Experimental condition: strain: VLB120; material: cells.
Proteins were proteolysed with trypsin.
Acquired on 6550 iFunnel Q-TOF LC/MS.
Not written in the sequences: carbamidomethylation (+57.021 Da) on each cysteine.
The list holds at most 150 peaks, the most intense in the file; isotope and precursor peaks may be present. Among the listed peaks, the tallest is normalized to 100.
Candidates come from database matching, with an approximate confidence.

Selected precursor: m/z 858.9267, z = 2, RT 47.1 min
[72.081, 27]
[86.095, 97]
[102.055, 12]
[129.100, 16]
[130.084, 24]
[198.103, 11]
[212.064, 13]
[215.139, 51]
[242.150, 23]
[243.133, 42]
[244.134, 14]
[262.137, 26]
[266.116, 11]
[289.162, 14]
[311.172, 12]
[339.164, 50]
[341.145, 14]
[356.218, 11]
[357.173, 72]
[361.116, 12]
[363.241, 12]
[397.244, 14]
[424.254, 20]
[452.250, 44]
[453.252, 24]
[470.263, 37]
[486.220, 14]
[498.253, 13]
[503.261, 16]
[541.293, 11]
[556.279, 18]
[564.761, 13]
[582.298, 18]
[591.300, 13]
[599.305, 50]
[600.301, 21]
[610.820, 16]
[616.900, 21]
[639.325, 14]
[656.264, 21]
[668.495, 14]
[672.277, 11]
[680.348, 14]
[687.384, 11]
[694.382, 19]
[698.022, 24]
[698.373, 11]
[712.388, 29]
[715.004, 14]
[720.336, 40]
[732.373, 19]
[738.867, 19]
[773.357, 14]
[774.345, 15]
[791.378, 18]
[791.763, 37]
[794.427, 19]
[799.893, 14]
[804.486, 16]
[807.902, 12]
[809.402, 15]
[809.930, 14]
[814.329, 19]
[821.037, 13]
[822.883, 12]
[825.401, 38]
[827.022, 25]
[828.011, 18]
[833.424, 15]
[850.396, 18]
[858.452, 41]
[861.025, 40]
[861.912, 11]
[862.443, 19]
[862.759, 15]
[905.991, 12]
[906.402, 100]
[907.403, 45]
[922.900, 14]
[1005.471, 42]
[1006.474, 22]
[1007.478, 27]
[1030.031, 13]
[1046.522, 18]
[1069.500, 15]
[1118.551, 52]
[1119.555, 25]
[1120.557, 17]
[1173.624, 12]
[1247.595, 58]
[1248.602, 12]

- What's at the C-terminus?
  Lysine [K].

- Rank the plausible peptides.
  1. EINLELVGEETDLDK [high]

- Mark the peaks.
  72.08  imm(V)
86.10  imm(L/I)
102.06  a1
130.08  y1-NH3
215.14  a2
243.13  b2
244.13  b2 13C
262.14  y2
339.16  b3-H2O
356.22  internal LEL
357.17  b3
452.25  b4-H2O
453.25  b4-H2O 13C
470.26  b4
591.30  y5
599.31  b5
694.38  b6-H2O
712.39  b6
720.34  y6
794.43  b7-NH3
906.40  y8
907.40  y8 13C
1005.47  y9
1006.47  y9 13C
1007.48  y9 13C2
1118.55  y10
1119.56  y10 13C
1120.56  y10 13C2
1247.60  y11
1248.60  y11 13C

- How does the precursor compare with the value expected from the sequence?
  The error is -4.5 ppm relative to the theoretical m/z of 858.9305.

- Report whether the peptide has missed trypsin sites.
  It has none.

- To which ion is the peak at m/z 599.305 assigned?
  The annotation at m/z 599.305 is b5, which stands for the first 5 residues (EINLE), charge 1+.